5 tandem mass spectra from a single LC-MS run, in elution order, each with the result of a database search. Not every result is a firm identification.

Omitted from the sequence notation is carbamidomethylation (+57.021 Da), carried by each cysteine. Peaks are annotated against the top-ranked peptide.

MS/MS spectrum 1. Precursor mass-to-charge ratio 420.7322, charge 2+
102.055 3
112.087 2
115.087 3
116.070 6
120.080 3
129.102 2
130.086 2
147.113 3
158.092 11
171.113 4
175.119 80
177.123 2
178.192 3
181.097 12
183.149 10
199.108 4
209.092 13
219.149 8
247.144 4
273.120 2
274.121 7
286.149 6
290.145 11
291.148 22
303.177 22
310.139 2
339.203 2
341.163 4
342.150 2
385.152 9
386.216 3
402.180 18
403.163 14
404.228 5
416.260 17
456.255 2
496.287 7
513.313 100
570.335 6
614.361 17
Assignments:
175.119: y1 +R
303.177: y2 +Q
416.260: y3 +I
513.313: y4 +P
614.361: y5 +T
158.092: y1-17
286.149: y2-17
496.287: y4-17
209.092: b2-18
310.139: b3-18
102.055: a1
199.108: a2
339.203: internal PIQ
112.087: immonium R-17
Candidate sequences:
1) EPTPIQR - 95%
Bonds covered: 5 of 6; Order not shown by the fragments: E1-P2

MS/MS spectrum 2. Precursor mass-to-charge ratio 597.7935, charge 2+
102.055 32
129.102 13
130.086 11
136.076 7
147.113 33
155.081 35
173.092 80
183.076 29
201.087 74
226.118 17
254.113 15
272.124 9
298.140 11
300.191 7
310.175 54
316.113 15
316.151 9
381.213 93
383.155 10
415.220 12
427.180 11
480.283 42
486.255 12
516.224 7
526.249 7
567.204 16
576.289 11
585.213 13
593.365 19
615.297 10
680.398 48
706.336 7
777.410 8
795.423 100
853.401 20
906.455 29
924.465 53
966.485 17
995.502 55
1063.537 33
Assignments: -
Candidate sequences: no confident match

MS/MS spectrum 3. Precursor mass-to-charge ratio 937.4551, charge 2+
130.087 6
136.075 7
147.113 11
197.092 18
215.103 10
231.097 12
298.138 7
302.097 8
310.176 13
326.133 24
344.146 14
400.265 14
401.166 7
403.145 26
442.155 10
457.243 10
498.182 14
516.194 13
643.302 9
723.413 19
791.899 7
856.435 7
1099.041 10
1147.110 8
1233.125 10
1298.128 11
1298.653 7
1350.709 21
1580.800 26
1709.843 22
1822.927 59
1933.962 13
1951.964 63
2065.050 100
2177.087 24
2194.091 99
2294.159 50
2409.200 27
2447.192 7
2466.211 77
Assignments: -
Candidate sequences: not identified

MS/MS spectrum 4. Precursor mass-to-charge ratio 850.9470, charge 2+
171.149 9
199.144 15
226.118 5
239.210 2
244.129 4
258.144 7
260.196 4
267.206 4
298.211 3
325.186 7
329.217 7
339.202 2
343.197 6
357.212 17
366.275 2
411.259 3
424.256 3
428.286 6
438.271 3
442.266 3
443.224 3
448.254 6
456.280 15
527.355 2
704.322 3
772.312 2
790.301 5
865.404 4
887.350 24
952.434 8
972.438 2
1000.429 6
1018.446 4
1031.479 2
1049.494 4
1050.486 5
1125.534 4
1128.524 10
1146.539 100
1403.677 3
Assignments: -
Candidate sequences: not identified

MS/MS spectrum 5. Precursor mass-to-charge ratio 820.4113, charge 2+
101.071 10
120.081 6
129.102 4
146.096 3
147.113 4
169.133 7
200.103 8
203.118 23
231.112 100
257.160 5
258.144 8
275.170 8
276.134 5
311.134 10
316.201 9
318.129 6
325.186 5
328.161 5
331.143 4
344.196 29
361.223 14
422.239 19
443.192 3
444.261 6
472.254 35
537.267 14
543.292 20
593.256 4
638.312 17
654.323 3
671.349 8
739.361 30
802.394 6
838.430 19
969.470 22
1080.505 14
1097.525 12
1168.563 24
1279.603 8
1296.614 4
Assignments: -
Candidate sequences: none found

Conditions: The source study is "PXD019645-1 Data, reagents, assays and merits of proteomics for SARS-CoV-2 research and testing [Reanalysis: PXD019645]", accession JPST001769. Cell line proteomes, likely fractionated for deep coverage and in part stable isotope labelled; LC-MS/MS on Orbitrap Fusion Lumos; reprocessed with MaxQuant. The peptides come from proteins digested with trypsin. Measurements were performed with Orbitrap Fusion Lumos as the instrument.